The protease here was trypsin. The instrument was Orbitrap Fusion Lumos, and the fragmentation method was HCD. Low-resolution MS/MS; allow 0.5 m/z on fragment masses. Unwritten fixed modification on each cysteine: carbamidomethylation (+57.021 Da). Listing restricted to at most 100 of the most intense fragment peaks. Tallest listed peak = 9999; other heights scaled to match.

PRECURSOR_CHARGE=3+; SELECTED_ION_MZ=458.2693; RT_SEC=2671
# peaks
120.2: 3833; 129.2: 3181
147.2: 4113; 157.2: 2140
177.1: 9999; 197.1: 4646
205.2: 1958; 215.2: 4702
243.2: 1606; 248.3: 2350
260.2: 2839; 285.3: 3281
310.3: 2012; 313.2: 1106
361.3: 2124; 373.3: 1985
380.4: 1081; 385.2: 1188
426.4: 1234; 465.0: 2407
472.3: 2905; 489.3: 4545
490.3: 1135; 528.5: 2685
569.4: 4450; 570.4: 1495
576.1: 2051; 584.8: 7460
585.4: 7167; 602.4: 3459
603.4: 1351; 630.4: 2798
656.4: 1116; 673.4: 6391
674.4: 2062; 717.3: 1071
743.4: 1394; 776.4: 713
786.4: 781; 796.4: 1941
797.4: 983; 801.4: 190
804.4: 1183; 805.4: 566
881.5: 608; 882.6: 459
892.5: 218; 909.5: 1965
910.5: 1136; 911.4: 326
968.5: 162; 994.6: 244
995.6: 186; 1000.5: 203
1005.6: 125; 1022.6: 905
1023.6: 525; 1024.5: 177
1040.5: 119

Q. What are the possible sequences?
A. GFIRDQSPVILK
Confidence: high
Other candidates: none close

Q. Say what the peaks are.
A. imm F 120.2; y1 147.2; a2 177.1; b2 205.2; y2-NH3 243.2; y2 260.2; y5++ 285.3; y3 373.3; y4 472.3; y9++ 528.5; y5 569.4; y5 iso1 570.4; y10++ 584.8; y6 656.4; b6 717.3; a7 776.4; b7-H2O 786.4; b7 804.4; b7 iso1 805.4; y8-H2O 881.5; b9 1000.5